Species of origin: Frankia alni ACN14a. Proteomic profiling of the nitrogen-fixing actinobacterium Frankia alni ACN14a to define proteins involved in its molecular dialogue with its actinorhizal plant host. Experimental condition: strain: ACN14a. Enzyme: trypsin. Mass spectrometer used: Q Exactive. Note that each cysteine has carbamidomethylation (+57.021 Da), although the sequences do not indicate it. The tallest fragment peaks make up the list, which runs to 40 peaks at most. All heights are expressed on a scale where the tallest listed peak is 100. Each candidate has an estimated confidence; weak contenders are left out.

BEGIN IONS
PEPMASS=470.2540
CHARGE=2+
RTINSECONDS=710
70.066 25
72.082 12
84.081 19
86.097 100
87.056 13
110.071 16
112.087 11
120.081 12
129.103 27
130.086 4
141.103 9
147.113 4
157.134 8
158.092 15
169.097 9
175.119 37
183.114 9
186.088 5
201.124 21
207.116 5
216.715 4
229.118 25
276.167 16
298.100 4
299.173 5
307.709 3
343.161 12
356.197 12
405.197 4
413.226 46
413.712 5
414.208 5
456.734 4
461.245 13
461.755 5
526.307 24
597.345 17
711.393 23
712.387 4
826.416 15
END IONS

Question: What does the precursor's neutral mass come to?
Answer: Evaluating 2 × (m/z − 1.00728) gives 938.493 Da.

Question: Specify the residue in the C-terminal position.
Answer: R, that is, arginine.

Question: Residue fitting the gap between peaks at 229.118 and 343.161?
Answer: The spacing comes out at 114.043. That corresponds to asparagine (N), residue mass 114.043.

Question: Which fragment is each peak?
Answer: y1 at 175.12, y2 at 276.17, y3 at 413.23, y4 at 526.31, y5 at 597.35, y5++ at 299.17, y6 at 711.39, y6++ at 356.20, y7 at 826.42, y7++ at 413.71, b2 at 229.12, b3 at 343.16, y1-NH3 at 158.09, y7-NH3++ at 405.20, a2 at 201.12, p-H2O++ at 461.25, int NA at 186.09, immonium L/I at 86.10, immonium N at 87.06, immonium H at 110.07, immonium R-NH3 at 112.09

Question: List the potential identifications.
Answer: LDNAIHTR
Confidence in the match: 0.99

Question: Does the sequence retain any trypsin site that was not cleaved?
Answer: None were missed.

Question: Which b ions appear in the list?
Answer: b2 and b3.

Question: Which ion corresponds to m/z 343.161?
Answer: m/z 343.161 corresponds to b3, i.e. the first 3 residues (LDN), charge 1+.

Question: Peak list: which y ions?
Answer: y1, y2, y3, y4, y5, y6 and y7.